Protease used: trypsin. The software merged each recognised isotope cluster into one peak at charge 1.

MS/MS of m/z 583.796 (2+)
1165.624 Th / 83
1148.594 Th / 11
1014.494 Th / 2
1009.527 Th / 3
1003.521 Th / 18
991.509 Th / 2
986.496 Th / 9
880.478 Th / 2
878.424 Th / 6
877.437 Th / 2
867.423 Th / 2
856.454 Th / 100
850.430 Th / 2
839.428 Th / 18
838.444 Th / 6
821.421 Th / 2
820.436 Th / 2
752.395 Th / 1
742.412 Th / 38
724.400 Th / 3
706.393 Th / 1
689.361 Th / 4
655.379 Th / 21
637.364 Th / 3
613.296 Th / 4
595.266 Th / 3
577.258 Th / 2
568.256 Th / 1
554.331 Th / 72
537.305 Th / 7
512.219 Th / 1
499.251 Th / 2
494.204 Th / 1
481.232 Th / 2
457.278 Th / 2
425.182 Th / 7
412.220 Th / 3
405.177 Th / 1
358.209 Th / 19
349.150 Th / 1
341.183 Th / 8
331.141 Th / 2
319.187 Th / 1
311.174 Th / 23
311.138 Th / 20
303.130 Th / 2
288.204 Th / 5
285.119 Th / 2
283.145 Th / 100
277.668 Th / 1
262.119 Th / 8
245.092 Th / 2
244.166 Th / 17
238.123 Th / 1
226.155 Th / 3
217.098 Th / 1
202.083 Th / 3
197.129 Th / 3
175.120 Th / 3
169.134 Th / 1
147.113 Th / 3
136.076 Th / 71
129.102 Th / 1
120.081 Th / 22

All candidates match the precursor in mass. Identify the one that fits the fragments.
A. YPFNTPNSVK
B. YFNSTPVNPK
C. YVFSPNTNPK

Choice B (YFNSTPVNPK).

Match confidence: firm
Labelled peaks: 120.081 = imm F; 129.102 = y(1)-H2O; 136.076 = imm Y; 147.113 = y(1); 169.134 = internal PV-CO; 197.129 = internal PV; 202.083 = internal NS; 226.155 = y(2)-H2O; 244.166 = y(2); 262.119 = internal FN; 277.668 = y(5) 2+; 283.145 = a(2); 285.119 = internal NST-H2O; 303.130 = internal NST; 311.138 = b(2); 311.174 = internal PVN; 319.187 = y(6)-H2O 2+; 331.141 = internal FNS-H2O; 341.183 = y(3)-NH3; 349.150 = internal FNS; 358.209 = y(3); 412.220 = internal TPVN; 425.182 = b(3); 457.278 = y(4); 494.204 = b(4)-H2O; 512.219 = b(4); 537.305 = y(5)-NH3; 554.331 = y(5); 637.364 = y(6)-H2O; 655.379 = y(6); 724.400 = y(7)-H2O; 742.412 = y(7); 838.444 = y(8)-H2O; 839.428 = y(8)-NH3; 856.454 = y(8); 986.496 = y(9)-NH3; 1003.521 = y(9)